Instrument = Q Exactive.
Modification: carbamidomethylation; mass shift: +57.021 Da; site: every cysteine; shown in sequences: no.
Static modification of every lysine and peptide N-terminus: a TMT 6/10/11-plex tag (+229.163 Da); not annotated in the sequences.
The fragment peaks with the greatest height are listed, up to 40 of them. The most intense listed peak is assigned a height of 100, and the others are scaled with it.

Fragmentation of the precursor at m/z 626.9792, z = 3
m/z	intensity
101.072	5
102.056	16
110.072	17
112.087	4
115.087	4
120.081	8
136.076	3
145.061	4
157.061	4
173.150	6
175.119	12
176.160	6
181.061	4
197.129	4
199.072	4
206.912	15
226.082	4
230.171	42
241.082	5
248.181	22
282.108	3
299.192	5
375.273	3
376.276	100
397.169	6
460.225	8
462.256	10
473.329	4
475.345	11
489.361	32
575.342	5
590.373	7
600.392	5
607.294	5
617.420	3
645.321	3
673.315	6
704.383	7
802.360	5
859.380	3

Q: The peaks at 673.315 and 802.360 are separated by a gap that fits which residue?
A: Taking the difference yields 129.045, in agreement with glutamate (E), residue mass 129.043.

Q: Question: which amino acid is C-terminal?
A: K (lysine).

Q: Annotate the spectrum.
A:
y1: 376.276
whole tag: 230.171
y2: 489.361
imm. E: 102.056
b2-H3PO4: 462.256
b4-H3PO4: 704.383
b3: 673.315
b1: 397.169
b3-H3PO4: 575.342
y3-NH3: 600.392
imm. Q: 101.072
b4: 802.360
int. GS: 145.061
y3: 617.420
imm. Y: 136.076
a3: 645.321
b5: 859.380

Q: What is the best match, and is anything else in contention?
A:
  S[+79.9663]YLEGSSDNQLK (99%)

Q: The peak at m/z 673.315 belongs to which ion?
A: The signal at m/z 673.315 is annotated b3: the first 3 residues (SYL), charge 1+.